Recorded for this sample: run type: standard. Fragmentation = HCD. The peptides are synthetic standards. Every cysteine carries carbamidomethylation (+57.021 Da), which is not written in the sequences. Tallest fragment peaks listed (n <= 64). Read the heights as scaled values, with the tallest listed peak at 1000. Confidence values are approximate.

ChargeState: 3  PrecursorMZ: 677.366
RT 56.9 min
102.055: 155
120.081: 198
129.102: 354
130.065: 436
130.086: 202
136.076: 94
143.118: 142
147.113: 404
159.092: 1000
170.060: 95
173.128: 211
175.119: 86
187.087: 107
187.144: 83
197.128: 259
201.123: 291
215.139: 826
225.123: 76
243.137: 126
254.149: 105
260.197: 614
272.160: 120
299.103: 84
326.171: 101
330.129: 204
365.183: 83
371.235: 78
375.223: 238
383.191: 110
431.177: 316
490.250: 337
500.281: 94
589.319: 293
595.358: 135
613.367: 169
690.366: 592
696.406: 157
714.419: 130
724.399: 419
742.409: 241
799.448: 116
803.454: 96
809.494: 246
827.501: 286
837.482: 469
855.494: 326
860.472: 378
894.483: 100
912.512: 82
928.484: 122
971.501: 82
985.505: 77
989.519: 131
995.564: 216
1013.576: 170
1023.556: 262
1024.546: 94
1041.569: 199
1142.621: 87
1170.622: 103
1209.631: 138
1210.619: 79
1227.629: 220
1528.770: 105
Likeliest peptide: ELTLRELWEGLTVDDIK [99%]
Modified residues: none
Matched intensity: 79%
Bond coverage: 13 of 16
Fragment annotation:
102.055: 155 <a1>
120.081: 198 <n/a>
129.102: 354 <y1-H2O>
130.065: 436 <n/a>
130.086: 202 <y1-NH3>
136.076: 94 <n/a>
143.118: 142 <n/a>
147.113: 404 <y1>
159.092: 1000 <immonium W>
170.060: 95 <n/a>
173.128: 211 <int. TV-CO>
175.119: 86 <n/a>
187.087: 107 <n/a>
187.144: 83 <n/a>
197.128: 259 <n/a>
201.123: 291 <int. TV>
215.139: 826 <a2>
225.123: 76 <b2-H2O>
243.137: 126 <b2>
254.149: 105 <int. GLT-H2O>
260.197: 614 <y2>
272.160: 120 <int. GLT>
299.103: 84 <n/a>
326.171: 101 <b3-H2O>
330.129: 204 <int. VDD>
365.183: 83 <n/a>
371.235: 78 <n/a>
375.223: 238 <y3>
383.191: 110 <n/a>
431.177: 316 <int. TVDD>
490.250: 337 <y4>
500.281: 94 <int. TLRE>
589.319: 293 <y5>
595.358: 135 <b5-H2O>
613.367: 169 <b5>
690.366: 592 <y6>
696.406: 157 <n/a>
714.419: 130 <a6>
724.399: 419 <b6-H2O>
742.409: 241 <b6>
799.448: 116 <n/a>
803.454: 96 <y7>
809.494: 246 <n/a>
827.501: 286 <a7>
837.482: 469 <b7-H2O>
855.494: 326 <b7>
860.472: 378 <y8>
894.483: 100 <y15²⁺>
912.512: 82 <n/a>
928.484: 122 <n/a>
971.501: 82 <y9-H2O>
985.505: 77 <n/a>
989.519: 131 <y9>
995.564: 216 <n/a>
1013.576: 170 <a8>
1023.556: 262 <b8-H2O>
1024.546: 94 <b8-NH3>
1041.569: 199 <b8>
1142.621: 87 <a9>
1170.622: 103 <b9>
1209.631: 138 <b10-H2O>
1210.619: 79 <b10-NH3>
1227.629: 220 <b10>
1528.770: 105 <n/a>